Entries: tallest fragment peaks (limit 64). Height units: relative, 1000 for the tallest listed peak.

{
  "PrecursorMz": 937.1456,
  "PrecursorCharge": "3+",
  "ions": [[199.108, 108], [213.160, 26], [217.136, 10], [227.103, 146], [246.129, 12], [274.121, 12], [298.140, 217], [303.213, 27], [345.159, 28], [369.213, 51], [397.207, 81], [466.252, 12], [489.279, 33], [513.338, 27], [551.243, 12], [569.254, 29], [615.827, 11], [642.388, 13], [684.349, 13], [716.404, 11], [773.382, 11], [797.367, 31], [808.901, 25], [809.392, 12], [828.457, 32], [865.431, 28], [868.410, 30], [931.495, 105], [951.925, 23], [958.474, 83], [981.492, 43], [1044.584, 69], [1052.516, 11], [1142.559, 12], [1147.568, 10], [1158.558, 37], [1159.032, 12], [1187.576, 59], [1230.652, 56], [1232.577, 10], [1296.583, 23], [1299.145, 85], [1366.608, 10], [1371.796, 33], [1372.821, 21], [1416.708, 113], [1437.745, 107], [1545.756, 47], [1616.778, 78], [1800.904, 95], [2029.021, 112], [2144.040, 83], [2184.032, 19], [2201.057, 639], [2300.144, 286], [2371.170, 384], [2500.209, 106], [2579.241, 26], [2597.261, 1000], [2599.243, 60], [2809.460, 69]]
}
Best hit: LVPEAVGDLDALAEGEGELSQNLGEKR [high, 99%]
Mods: none
Molecular formula: C119H197N33O45
Matched intensity: 83%
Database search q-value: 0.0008
Taxon: Nematostella vectensis
Order not fixed by the main ion series: L1-V2, G15-E16, G17-E18, S20-Q21, N22-L23, G24-E25, K26-R27
Assignments: internal PE-CO 199.108, b2 213.160, internal PE 227.103, internal PEA 298.140, y2 303.213, internal VPEA 397.207, y8^2 466.252, y4 489.279, internal PEAVGD 569.254, y11^2 615.827, y6 716.404, y14^2 773.382, y15^2 808.901, y16^2 865.431, y8 931.495, y18^2 958.474, y9 1044.584, y11 1230.652, y25^2 1299.145, y13 1416.708, y14 1545.756, y15 1616.778, y17 1800.904, y19 2029.021, y20 2144.040, y21-NH3 2184.032, y21 2201.057, y22 2300.144, y23 2371.170, y24 2500.209, y25-H2O 2579.241, y25 2597.261

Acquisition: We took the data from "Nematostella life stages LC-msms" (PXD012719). Sample source (organism): Nematostella vectensis. enzyme=trypsin. MS instrument: Q Exactive. Multiply charged fragments may be listed at their singly charged m/z, since the data were charge-deconvoluted.